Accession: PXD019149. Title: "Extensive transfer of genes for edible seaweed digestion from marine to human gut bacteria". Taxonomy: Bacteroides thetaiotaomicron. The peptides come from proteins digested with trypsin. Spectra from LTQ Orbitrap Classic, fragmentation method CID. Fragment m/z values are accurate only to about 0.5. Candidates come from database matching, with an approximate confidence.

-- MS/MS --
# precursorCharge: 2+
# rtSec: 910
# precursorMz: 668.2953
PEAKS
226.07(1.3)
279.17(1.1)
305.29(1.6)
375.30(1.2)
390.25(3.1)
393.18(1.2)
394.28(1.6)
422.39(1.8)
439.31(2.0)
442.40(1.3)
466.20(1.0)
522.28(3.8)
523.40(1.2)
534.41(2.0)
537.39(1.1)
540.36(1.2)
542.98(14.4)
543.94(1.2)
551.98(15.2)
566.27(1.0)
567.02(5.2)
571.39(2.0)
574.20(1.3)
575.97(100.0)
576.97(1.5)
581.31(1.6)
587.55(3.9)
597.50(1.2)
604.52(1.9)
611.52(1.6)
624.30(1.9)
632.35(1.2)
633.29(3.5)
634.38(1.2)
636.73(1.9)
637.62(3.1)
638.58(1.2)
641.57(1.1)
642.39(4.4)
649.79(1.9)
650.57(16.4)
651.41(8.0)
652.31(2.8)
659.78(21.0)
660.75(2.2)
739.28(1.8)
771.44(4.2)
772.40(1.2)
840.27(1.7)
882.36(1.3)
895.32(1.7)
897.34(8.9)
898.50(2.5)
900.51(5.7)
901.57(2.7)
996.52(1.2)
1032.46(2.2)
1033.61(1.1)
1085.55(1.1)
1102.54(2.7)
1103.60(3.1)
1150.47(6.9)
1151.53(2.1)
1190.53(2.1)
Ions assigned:
- y12++, 575.97
- y9+, 897.34
- y9+ 13C, 898.50
- y12+, 1150.47
- y12+ 13C, 1151.53
Top hit: NAPGVGTSADM(ox)DGK
Confidence in the match: 99%
Modifications: oxidation on M11
Elemental formula: C52H86N16O23S
Precursor mass error: -0.9 ppm
Share of listed intensity explained: 39%
Cleavages seen: 2 of 13